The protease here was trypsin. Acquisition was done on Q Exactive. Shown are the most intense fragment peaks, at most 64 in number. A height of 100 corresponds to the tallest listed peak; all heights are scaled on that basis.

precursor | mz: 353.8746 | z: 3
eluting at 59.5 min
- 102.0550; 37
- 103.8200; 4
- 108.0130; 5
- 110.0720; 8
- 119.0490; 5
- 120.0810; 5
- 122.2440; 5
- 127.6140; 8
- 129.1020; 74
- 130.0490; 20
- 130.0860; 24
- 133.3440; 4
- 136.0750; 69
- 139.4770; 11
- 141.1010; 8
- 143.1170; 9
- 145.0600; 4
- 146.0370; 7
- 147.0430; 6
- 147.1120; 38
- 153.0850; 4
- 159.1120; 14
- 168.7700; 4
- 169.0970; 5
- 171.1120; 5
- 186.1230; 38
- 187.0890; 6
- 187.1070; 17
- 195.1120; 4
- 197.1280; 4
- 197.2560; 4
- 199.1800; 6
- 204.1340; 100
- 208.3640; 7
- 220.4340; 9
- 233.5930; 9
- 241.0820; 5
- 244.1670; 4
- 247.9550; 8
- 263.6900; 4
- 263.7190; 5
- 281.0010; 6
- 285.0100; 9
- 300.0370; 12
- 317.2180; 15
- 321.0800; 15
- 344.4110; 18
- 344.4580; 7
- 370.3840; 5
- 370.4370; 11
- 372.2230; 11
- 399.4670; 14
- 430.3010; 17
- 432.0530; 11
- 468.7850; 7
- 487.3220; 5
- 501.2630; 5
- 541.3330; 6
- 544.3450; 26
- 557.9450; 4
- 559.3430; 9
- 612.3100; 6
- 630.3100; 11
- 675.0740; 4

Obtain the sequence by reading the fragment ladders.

Precursor at m/z 353.8746 and 3+, hence neutral mass 1058.602 Da.

From the C-terminus, the y series, with water plus one proton (19.018) as its origin:
y1 147.1120: +128.0942 = K
y2 204.1340: +57.0220 = G
y3 317.2180: +113.0840 = L/I
y4 430.3010: +113.0830 = L/I
y5 559.3430: +129.0420 = E
Mass difference, last y ion to MH+: 500.27 = a gap (residues unknown)

b series, read from the N-terminus, beginning at a proton (1.007):
b2 186.1230: +185.1157 = a gap that fits G + K (order open)
b4 372.2230: +186.1000 = a gap that fits S + V (order open)
b5 501.2630: +129.0400 = E
b6 630.3100: +129.0470 = E

The steps fix [185.1157 Da][186.1000 Da]EELLGK, where a mass stands for residues that they leave open. Any L could be I.

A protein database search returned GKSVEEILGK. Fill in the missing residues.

185.1157 = GK (calculated 185.116)
186.1000 = SV (calculated 186.100)
Its calculated mass is 1058.597 Da, and the precursor gives 1058.602.

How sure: secure, 99%
What each peak is: 102.0550 imm(E); 129.1020 y1-H2O; 130.0860 y1-NH3; 147.1120 y1; 159.1120 y3++; 169.0970 b2-NH3; 186.1230 b2; 187.1070 y2-NH3; 204.1340 y2; 317.2180 y3; 372.2230 b4; 430.3010 y4; 501.2630 b5; 541.3330 y5-H2O; 559.3430 y5; 630.3100 b6